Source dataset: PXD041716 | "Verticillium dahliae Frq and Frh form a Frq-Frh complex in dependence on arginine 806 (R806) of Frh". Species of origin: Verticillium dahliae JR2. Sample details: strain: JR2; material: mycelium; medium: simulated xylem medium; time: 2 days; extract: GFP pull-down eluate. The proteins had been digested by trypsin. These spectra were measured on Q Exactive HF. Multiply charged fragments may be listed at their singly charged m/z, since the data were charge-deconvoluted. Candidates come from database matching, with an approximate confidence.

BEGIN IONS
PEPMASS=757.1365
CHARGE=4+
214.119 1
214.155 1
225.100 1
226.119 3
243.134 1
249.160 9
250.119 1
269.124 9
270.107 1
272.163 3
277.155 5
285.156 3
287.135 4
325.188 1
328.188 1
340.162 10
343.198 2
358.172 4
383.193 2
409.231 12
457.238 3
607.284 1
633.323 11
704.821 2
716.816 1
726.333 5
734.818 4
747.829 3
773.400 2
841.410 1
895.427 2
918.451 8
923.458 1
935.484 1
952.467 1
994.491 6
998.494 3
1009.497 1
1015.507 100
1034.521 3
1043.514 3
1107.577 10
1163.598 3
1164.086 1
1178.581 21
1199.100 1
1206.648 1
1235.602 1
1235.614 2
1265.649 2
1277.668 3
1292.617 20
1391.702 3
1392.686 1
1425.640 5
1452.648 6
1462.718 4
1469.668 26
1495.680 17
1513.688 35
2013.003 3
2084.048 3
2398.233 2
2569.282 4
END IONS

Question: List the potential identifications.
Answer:
- NATAVATALEASHNVIAVNYPGLDSHPHR | 0.99

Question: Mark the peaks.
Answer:
- y_3, 409.23
- y_5, 633.32
- y_6^3, 250.12
- y_8, 918.45
- y_9, 1015.51
- y_10, 1178.58
- y_11, 1292.62
- y_12, 1391.70
- y_13, 1462.72
- y_18, 2013.00
- y_19, 2084.05
- y_21^2, 1163.60
- y_22^2, 1199.10
- y_24, 2569.28
- b_3, 287.14
- b_4, 358.17
- b_5, 457.24
- y_9-NH3, 998.49
- b_3-H2O, 269.12
- b_3-NH3, 270.11
- b_4-H2O, 340.16
- b_16-H2O^2, 773.40
- internal-NV, 214.12
- internal-SH, 225.10
- internal-LE, 243.13
- internal-TAV, 272.16
- internal-AVN, 285.16
- internal-ATAV, 343.20
- internal-PGLD, 383.19
- internal-PGLDSH, 607.28

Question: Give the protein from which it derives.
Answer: cystathionine gamma-lyase (BJF96_g7760, A0A444RYF6), residues 275 to 303.